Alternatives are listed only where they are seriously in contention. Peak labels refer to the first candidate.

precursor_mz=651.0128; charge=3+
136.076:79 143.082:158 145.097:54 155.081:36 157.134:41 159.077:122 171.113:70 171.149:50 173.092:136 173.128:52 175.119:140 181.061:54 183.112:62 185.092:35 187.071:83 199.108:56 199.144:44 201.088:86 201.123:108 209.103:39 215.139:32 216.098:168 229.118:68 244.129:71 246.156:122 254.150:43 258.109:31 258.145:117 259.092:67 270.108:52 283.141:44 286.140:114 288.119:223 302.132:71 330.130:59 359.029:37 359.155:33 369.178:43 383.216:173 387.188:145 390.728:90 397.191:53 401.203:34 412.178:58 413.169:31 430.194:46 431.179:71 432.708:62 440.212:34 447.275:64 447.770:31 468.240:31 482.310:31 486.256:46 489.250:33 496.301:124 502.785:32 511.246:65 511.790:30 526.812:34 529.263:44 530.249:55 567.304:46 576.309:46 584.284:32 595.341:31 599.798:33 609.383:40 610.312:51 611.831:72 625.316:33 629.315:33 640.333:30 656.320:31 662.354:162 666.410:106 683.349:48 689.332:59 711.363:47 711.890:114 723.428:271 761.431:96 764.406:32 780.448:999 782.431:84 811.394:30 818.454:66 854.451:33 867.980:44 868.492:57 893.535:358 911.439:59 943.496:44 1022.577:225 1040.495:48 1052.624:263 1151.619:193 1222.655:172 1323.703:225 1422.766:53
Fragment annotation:
175.12,y1 +R
246.16,y2 +A
383.22,y3 +H
496.30,y4 +L
609.38,y5 +L
666.41,y6 +G
723.43,y7 +G
780.45,y8 +G
390.73,y8++
893.54,y9 +L
1022.58,y10 +E
511.79,y10++
1151.62,y11 +E
576.31,y11++
1222.66,y12 +A
611.83,y12++
1323.70,y13 +T
662.35,y13++
1422.77,y14 +V
711.89,y14++
761.43,y15++ +V
854.45,y17++ +GE
143.08,b2 +AA
244.13,b3 +T
430.19,b5 +GE
529.26,b6 +V
502.79,y10-H2O++
567.30,y11-H2O++
283.14,b4-H2O
711.36,b8-H2O
1040.50,b11-H2O
145.10,int AT-CO
155.08,int AT-H2O
159.08,int TG
171.11,int LG
171.15,int VV-CO
173.09,int AT
173.13,int VT-CO
183.11,int VT-H2O
187.07,int GE
199.14,int VV
201.09,int AE
201.12,int VT
209.10,int HA
229.12,int EV
259.09,int EE
270.11,int TGE-H2O
286.14,int GEV
288.12,int TGE
302.13,int TAE
330.13,int AEE
359.16,int ATGE
387.19,int TGEV
401.20,int VTAE
431.18,int TAEE
Proposed sequence: AATGEVVTAEELGGGLLHAR, almost certain
Chemical formula: C83H139N25O29
Precursor mass error: -0.2 ppm
Explained intensity: 72%
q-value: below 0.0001
From protein: Methylcrotonyl-CoA carboxylase beta chain, mitochondrial (3-Methylcrotonyl-CoA carboxylase 2) (MCCase beta subunit) (3-methylcrotonyl-CoA:carbon dioxide ligase beta subunit) (accD, Q0RN97)
Position in protein: 227-246
Precursor neutral mass: 1950.017 Da
Residues whose order the peaks leave open: G4-E5

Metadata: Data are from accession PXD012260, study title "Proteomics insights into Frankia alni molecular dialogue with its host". The sample under study is from Frankia alni ACN14a. Experimental condition: strain: ACN14a. Digest: trypsin. The spectra were recorded on Q Exactive.